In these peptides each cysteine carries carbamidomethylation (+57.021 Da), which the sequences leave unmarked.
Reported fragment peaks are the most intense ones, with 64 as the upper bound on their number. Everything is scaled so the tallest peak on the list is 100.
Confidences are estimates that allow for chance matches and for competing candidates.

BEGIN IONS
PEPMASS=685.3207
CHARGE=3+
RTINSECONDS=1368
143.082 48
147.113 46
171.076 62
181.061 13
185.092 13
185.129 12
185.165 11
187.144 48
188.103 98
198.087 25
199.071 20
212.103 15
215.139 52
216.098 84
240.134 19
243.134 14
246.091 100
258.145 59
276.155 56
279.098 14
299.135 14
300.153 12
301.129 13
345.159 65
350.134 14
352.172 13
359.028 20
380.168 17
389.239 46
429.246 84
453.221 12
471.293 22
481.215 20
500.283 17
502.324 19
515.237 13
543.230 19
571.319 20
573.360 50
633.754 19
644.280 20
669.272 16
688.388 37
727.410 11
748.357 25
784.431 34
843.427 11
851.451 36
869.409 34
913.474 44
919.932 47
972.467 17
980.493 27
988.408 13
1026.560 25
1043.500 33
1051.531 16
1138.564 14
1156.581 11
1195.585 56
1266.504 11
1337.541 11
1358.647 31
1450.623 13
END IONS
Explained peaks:
ion	m/z
a2	188.10
b2	216.10
y2-H2O	258.15
y2	276.16
y11	1195.59
internal IE-CO	215.14
y5	573.36
y17^2	919.93
y1	147.11
y3	389.24
y6	688.39
y7	851.45
y16^2	869.41
y12	1358.65
y8	980.49
y13^2	748.36
b2-H2O	198.09
b2-NH3	199.07
y4	502.32
internal GGQH	380.17
y9	1051.53
b3-H2O	299.14
internal YDA	350.13
y10	1138.56
internal IE	243.13
internal YD	279.10
internal HY	301.13
internal AL	185.13
internal DAL	300.15
Peptide call: NTTGGQHYGSAEYDALIEK, 99%
PTMs: none; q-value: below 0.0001; Protein match: Oligopeptide transport system permease protein B (oppA, B6EH49); Protein's organism: Aliivibrio salmonicida; Precursor neutral mass: 2052.940 Da; Order not fixed by the main ion series: N1-T2, G4-Q6
Likely co-fragmented peptide: MNVIEGGVAAPNAK, 2+, precursor 685.86. Ions: b2 246.09, b3 345.16, y4 429.25, y5 500.28, y6 571.32, y8 727.41, y9 784.43, y10 913.47, y11 1026.56

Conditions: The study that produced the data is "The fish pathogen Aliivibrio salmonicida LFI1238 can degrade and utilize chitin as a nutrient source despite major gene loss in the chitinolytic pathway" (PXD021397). Origin (species): Aliivibrio salmonicida LFI1238. Enzymatic digestion was performed using trypsin. Instrument used: Q Exactive. Fragmentation used: HCD.